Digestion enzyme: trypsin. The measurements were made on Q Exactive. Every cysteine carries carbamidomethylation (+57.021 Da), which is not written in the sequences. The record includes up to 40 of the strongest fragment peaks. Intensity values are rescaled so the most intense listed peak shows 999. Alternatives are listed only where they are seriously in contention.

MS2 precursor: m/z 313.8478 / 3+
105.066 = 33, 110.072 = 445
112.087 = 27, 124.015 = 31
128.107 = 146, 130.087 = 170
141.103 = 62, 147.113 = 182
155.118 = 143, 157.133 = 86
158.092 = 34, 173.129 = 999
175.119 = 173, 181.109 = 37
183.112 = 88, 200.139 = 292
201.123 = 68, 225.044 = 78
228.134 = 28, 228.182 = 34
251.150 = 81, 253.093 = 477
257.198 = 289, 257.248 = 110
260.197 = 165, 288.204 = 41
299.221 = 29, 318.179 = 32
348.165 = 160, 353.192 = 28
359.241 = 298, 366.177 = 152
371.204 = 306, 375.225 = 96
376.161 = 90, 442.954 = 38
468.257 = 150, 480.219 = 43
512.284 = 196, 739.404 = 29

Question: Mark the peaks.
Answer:
y1	147.113
y2	260.197
y3	375.225
y4	512.284
y6	739.404
b2	201.123
y1-17	130.087
b2-18	183.112
a2	173.129
IN-28 internal	200.139
IN internal	228.134
IH internal	251.150
HD internal	253.093
IHD internal	366.177
NIHD internal	480.219
Imm-H	110.072

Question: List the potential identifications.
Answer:
#1 SINIHDLK	near certain, 99%

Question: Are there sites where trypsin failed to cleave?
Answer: There are none.

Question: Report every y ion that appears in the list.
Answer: y1, y2, y3, y4 and y6.

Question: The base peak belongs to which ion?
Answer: Ion a2 is the peak at m/z 173.129: the first 2 residues (SI), charge 1+, minus CO.